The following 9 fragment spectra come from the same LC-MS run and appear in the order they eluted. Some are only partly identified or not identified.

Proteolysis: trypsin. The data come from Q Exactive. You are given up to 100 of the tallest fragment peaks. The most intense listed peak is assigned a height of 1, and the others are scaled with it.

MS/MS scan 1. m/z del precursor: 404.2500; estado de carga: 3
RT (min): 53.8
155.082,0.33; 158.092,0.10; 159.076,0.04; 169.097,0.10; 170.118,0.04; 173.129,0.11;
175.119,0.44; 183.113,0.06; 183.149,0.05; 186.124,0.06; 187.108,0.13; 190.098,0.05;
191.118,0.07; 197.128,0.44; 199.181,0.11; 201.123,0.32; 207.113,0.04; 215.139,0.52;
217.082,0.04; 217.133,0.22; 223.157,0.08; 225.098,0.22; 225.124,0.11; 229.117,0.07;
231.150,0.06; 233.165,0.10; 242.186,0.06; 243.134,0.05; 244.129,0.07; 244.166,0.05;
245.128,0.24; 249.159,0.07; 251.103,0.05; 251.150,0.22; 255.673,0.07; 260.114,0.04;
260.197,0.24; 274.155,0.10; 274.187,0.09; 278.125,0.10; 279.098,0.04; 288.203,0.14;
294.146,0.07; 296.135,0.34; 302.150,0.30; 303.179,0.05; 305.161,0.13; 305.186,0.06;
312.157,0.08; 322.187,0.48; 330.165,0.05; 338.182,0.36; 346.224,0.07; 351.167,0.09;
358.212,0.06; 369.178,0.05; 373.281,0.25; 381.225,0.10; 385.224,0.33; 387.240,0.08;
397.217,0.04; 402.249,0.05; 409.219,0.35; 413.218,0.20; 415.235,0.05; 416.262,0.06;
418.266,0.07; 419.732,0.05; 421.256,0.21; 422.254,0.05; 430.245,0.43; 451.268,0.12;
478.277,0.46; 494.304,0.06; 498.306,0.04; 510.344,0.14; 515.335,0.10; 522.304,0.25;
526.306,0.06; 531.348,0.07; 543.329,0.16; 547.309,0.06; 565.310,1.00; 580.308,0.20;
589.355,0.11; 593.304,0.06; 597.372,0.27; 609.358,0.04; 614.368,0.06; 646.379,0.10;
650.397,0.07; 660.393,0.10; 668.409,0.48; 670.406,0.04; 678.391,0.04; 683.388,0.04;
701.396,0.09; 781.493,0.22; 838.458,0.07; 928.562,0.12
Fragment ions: -
Best match: unknown

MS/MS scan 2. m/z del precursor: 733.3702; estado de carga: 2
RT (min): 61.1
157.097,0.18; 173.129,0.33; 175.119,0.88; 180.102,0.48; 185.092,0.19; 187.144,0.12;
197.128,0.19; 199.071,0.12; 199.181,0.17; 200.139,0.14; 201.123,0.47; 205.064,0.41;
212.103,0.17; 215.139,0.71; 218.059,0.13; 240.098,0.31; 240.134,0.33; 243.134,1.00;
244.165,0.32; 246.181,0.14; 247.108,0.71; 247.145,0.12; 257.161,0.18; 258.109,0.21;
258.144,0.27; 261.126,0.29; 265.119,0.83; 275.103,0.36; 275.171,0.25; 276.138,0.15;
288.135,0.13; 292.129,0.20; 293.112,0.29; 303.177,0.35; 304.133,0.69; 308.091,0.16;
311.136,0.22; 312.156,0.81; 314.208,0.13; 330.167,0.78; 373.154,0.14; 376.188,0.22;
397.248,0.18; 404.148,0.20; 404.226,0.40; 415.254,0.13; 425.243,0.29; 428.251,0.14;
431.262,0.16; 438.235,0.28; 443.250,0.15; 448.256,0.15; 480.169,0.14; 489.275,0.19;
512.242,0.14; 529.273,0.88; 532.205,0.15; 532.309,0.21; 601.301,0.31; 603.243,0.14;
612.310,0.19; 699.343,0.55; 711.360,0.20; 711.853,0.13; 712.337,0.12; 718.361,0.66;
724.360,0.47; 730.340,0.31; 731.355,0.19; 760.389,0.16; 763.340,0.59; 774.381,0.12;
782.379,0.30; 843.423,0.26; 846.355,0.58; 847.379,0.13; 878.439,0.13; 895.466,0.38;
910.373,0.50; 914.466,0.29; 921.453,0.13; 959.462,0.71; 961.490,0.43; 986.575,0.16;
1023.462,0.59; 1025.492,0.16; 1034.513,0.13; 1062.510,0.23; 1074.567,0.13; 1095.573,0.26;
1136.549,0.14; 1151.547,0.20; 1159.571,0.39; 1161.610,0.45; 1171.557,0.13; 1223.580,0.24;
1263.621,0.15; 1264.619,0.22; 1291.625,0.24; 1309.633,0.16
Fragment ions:
* 175.119 = y1 +R
* 303.177 = y2 +Q
* 404.226 = y3 +T
* 782.379 = y7
* 895.466 = y8 +I
* 185.092 = b2 +SP
* 1062.510 = b11
* 1291.625 = b13 +TQ
* 878.439 = y8-17
* 1263.621 = y12-18
* 1264.619 = y12-17
* 311.136 = b4-18
* 157.097 = a2
* 1034.513 = a11
* 724.360 = precursor-18^2+
Best match: SPSGEIILGGETQR, carrying a sodium ion in place of a proton (+21.982 Da) at an undetermined site
Probability correct: 0.40
Next best: none

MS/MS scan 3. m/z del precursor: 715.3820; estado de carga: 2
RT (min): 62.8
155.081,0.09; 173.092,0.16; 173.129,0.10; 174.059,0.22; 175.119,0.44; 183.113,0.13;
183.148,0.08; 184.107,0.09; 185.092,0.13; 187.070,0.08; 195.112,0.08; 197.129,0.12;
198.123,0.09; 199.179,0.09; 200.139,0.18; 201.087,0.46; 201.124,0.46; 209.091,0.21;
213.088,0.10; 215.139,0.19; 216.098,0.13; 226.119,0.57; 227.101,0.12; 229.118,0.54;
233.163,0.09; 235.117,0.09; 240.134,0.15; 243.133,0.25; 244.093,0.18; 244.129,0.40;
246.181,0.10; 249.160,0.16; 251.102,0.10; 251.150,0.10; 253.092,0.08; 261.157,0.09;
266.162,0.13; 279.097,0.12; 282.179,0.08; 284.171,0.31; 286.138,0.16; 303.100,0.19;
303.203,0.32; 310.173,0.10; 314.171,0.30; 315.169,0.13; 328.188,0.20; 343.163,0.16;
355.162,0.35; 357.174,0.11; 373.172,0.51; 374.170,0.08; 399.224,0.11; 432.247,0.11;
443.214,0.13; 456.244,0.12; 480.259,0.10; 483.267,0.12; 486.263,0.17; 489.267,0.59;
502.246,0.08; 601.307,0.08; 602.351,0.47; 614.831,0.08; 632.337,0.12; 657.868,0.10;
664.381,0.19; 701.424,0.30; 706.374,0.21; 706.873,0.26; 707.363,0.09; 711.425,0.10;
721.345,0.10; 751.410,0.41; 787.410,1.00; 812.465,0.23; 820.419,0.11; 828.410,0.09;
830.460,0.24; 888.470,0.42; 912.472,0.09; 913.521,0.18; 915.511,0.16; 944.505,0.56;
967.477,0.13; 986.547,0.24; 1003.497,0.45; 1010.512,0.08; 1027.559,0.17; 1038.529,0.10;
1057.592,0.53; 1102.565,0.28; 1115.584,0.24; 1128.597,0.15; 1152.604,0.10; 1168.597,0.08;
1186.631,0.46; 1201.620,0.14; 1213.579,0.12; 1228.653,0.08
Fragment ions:
* 175.119 = y1 +R
* 787.410 = y6
* 915.511 = y7 +K
* 986.547 = y8 +A
* 1115.584 = y9 +E
* 201.087 = b2 +AE
* 314.171 = b3 +L
* 443.214 = b4 +E
* 374.170 = y3-17
* 486.263 = y4-18
* 173.092 = a2
Best match: AELEAKPWISER selected as M+1
Probability correct: 0.99
Next best: none
Explained intensity: 17%

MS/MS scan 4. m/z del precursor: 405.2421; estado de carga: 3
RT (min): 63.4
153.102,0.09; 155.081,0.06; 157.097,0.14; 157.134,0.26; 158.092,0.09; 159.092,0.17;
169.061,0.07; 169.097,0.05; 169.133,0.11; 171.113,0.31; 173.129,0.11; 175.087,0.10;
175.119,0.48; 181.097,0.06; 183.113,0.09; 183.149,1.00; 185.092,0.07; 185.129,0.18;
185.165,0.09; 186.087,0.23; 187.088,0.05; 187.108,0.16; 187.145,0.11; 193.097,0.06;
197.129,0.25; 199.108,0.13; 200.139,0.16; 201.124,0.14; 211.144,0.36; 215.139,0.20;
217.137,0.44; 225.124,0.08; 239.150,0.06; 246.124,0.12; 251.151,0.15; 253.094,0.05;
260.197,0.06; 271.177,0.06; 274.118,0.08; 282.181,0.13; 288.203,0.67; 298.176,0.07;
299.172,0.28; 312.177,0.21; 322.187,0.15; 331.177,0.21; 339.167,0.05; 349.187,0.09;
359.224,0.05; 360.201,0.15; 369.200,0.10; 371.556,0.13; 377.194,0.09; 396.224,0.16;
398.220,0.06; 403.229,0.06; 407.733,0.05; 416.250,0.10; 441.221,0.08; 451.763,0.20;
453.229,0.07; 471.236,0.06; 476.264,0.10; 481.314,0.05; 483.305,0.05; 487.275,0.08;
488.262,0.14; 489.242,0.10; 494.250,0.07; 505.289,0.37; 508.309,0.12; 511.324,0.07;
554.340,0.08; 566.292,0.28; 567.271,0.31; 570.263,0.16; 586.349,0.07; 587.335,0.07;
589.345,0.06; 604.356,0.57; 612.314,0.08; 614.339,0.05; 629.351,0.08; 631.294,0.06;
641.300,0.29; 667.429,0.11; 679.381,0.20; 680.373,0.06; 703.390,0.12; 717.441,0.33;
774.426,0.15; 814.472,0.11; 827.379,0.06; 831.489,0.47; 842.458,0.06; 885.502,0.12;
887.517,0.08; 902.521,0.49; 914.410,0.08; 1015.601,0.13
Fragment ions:
* 349.187 = y2 +W[Oxidation]K
* 505.289 = y3 +R
* 604.356 = y4 +V
* 717.441 = y5 +L
* 359.224 = y5^2+
* 831.489 = y6 +N
* 416.250 = y6^2+
* 902.521 = y7 +A
* 451.763 = y7^2+
* 1015.601 = y8 +L
* 508.309 = y8^2+
* 371.556 = y9^3+ +P
* 199.108 = b2 +TP
* 331.177 = y2-18
* 487.275 = y3-18
* 488.262 = y3-17
* 586.349 = y4-18
* 587.335 = y4-17
* 407.733 = y6-17^2+
* 885.502 = y7-17
* 181.097 = b2-18
* 171.113 = a2
* 282.181 = int(PLA)
* 299.172 = int(LAN)
* 396.224 = int(PLAN)
* 483.305 = int(NLVR)
* 159.092 = imm(W)
Best match: TPLANLVRW[Oxidation]K
Probability correct: 0.75
Next best: none

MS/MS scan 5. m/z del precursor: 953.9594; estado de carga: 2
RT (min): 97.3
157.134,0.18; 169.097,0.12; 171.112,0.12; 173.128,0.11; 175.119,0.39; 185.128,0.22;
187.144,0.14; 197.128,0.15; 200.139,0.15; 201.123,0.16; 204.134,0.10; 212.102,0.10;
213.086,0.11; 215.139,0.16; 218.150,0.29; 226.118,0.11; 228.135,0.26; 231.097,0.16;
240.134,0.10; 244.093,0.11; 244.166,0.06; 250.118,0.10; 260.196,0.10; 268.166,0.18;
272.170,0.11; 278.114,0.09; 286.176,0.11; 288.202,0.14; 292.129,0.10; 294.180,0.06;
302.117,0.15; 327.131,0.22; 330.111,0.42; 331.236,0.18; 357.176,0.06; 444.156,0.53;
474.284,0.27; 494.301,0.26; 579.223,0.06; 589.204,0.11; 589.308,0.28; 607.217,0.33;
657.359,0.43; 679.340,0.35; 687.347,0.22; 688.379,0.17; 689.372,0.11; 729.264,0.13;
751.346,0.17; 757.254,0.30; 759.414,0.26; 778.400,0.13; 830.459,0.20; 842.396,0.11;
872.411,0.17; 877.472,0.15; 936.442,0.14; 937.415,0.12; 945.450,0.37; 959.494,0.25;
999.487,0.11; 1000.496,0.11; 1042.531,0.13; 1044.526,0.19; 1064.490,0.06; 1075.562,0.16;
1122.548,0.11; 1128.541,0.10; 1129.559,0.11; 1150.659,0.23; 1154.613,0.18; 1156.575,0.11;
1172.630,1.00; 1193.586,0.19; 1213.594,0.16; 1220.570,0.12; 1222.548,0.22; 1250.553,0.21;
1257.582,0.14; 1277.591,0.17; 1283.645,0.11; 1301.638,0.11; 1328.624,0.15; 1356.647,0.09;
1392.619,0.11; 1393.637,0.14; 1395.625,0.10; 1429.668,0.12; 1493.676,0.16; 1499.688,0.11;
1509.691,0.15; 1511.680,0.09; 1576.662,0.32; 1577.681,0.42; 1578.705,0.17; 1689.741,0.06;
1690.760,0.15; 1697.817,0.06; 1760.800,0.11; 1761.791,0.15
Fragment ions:
* 175.119 = y1 +R
* 288.202 = y2 +L
* 474.284 = y3 +W
* 589.308 = y4 +D
* 688.379 = y5 +V
* 759.414 = y6 +A
* 830.459 = y7 +A
* 959.494 = y8 +E
* 185.128 = b2 +AL
* 286.176 = b3 +T
* 268.166 = b3-18
* 157.134 = a2
Best match: ALTENNGDMEAAVDWLR selected as M+2
Probability correct: 0.80
Next best: ALTENN[Deamidated]GDMEAAVDWLR selected as M+1, probability 0.15; ALTEN[Deamidated]NGDMEAAVDWLR selected as M+1, probability 0.05
Deamidation and a 13C precursor both add about 1 Da.

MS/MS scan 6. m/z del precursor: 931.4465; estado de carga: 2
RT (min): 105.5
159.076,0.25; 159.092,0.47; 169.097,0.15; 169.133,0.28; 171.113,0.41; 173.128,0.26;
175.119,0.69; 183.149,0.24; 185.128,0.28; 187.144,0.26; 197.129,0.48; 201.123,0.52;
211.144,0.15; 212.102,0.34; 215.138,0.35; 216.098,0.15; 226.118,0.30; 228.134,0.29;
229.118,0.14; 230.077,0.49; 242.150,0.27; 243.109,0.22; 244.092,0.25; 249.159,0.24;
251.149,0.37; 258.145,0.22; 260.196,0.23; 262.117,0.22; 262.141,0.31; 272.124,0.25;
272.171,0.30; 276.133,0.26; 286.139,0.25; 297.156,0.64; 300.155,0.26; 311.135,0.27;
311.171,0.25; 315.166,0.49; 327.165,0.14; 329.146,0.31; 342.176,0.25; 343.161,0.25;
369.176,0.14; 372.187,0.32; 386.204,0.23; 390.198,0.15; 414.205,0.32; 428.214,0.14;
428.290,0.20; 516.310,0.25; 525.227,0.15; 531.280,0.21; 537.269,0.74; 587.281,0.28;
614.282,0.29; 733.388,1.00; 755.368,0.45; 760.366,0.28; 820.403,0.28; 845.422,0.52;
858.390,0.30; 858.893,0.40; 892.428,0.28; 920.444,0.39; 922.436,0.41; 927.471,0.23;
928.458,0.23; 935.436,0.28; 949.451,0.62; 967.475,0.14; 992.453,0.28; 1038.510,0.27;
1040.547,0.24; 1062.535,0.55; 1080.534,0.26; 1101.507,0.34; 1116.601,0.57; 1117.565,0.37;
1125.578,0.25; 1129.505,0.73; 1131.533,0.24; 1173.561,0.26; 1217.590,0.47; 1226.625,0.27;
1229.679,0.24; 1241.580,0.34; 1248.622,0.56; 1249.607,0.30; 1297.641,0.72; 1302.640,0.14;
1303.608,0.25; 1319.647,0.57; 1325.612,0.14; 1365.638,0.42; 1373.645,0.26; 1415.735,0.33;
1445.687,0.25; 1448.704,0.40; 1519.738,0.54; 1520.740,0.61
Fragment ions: -
Best match: not identified

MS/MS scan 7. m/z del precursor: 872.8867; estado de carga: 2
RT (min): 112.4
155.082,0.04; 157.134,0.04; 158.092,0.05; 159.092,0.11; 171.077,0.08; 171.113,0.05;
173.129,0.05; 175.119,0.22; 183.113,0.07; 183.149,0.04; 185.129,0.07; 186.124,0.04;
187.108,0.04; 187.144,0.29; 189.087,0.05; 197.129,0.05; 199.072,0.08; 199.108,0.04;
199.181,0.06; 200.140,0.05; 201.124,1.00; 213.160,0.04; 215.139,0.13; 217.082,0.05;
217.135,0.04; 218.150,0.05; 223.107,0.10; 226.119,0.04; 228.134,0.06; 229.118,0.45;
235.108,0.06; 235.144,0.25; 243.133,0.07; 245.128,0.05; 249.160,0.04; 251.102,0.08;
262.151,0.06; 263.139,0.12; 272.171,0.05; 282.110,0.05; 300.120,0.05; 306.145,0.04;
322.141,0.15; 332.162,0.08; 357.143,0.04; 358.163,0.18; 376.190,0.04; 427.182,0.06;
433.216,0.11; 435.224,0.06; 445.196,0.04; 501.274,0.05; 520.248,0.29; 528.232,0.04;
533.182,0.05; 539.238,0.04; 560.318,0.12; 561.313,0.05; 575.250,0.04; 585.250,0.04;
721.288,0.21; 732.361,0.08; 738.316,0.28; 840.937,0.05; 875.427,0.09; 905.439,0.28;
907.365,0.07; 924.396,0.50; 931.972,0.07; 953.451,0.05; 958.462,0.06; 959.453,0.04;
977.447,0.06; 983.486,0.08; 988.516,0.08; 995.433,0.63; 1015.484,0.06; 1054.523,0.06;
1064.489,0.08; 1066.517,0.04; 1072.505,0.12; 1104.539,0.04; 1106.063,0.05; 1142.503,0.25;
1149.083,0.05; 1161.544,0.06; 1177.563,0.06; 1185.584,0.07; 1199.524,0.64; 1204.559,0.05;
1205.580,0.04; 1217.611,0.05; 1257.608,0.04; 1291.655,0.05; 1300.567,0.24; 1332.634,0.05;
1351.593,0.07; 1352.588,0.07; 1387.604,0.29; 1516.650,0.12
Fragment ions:
* 175.119 = y1 +R
* 262.151 = y2 +S
* 376.190 = y3 +N
* 433.216 = y4 +G
* 520.248 = y5 +S
* 738.316 = y6 +W[Dioxidation]
* 924.396 = y7 +W
* 995.433 = y8 +A
* 1142.503 = y9 +F
* 1199.524 = y10 +G
* 1300.567 = y11 +T
* 1387.604 = y12 +S
* 1516.650 = y13 +E
* 229.118 = b2 +DI
* 358.163 = b3 +E
* 445.196 = b4 +S
* 158.092 = y1-17
* 721.288 = y6-17
* 907.365 = y7-17
* 427.182 = b4-18
* 528.232 = b5-18
* 585.250 = b6-18
* 201.124 = a2
* 171.077 = int(ST-18)
* 189.087 = int(ST)
* 199.072 = int(ES-18)
* 215.139 = int(IE-28)
* 217.082 = int(ES)
* 243.133 = int(IE)
* 306.145 = int(TGF)
* 159.092 = imm(W)
Best match: DIESTGFAWW[Dioxidation]SGNSR
Probability correct: 0.90
Next best: none
Explained intensity: 57%; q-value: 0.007

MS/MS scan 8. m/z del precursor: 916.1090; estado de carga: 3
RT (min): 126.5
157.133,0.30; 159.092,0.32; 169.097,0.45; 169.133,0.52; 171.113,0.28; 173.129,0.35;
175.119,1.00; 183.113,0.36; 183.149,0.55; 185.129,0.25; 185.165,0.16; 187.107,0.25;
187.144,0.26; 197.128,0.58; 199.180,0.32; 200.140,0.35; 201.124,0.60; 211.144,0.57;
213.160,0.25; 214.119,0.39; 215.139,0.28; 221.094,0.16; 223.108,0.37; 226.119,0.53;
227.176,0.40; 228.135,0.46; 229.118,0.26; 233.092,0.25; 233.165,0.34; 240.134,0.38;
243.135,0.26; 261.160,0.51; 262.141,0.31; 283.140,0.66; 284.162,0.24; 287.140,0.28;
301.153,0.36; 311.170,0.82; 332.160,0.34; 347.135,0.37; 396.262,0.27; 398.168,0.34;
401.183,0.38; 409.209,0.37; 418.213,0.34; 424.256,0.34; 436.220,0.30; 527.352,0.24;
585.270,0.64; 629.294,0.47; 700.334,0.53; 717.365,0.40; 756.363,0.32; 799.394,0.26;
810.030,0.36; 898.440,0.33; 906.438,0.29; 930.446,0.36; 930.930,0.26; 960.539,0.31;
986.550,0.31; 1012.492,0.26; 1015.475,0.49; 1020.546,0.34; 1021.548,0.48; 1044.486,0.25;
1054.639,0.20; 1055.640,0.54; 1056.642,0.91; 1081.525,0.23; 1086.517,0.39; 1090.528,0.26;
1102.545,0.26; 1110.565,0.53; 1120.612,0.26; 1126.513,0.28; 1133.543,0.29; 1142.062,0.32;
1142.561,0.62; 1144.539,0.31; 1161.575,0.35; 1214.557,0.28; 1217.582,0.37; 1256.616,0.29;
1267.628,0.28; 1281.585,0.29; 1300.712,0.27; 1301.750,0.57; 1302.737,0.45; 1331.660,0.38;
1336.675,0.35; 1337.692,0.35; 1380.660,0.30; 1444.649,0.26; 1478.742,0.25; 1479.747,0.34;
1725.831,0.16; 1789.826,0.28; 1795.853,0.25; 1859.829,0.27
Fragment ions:
* 175.119 = y1 +R
* 756.363 = y6
* 1144.539 = y8 +WW[Oxidation]
* 1281.585 = y9 +H
* 1444.649 = y10 +Y
* 1859.829 = y15
* 930.446 = y15^2+
* 1142.062 = y19^2+
* 214.119 = b3 +GGV
* 301.153 = b4 +S
* 1126.513 = y8-18
* 1217.582 = y9-64
* 1795.853 = y15-64
* 1133.543 = y19-17^2+
* 1214.557 = y20-18^2+
* 283.140 = b4-18
* 159.092 = imm(W)
* 1142.561 = y19^2+ isotope
Best match: GGVSYPVNIATSGVYHWW[Oxidation]YTIGM[Oxidation]R
Probability correct: 0.20
Next best: GGVSYPVNIATSGVYHW[Oxidation]WYTIGM[Oxidation]R, probability 0.20
Same sequence; the site is what is uncertain.

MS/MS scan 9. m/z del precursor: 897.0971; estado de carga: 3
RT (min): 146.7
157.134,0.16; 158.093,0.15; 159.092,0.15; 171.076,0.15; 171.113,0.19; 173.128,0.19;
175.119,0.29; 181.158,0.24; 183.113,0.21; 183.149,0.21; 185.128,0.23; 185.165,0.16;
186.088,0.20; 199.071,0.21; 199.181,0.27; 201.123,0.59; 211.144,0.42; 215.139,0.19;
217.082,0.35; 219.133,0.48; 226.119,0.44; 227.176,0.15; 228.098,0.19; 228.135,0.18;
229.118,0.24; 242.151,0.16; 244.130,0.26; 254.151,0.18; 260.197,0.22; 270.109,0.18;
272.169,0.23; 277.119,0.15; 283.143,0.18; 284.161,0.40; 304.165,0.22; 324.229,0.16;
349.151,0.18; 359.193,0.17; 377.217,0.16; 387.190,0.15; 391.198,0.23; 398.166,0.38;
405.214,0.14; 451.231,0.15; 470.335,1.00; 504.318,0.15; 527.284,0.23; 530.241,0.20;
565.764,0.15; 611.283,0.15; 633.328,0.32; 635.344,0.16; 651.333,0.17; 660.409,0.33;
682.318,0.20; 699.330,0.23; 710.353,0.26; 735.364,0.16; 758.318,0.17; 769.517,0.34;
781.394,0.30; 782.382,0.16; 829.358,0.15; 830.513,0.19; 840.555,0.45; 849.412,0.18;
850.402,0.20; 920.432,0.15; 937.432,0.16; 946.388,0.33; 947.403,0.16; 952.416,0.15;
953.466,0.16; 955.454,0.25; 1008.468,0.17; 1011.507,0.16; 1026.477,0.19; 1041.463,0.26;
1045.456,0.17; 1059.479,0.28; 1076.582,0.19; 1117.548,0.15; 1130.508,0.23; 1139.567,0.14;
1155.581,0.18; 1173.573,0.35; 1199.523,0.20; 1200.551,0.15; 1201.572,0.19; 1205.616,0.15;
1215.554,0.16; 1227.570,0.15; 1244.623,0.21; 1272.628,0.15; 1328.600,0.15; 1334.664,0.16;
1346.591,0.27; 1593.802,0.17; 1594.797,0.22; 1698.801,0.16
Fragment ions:
* 219.133 = y2 +LS
* 1173.573 = y11
* 1244.623 = y12 +A
* 201.123 = b2 +LS
* 527.284 = b5 +TPQ
* 699.330 = b7 +GD
* 946.388 = b10 +CSG
* 1059.479 = b11 +L
* 1130.508 = b12 +A
* 1346.591 = b14 +SE
* 1200.551 = b24^2+
* 359.193 = y4-18
* 1155.581 = y11-18
* 1227.570 = y12-17
* 183.113 = b2-18
* 284.161 = b3-18
* 1041.463 = b11-18
* 1199.523 = b13-18
* 1328.600 = b14-18
* 173.128 = a2
* 228.135 = int(VAG)
* 242.151 = int(GLA)
* 387.190 = int(ASEV)
* 391.198 = int(FDK)
* 398.166 = int(PQGD)
Best match: LSTPQGDCSGLASEVAGYFDKVSSALS
Probability correct: 0.90
Next best: none
Explained intensity: 28%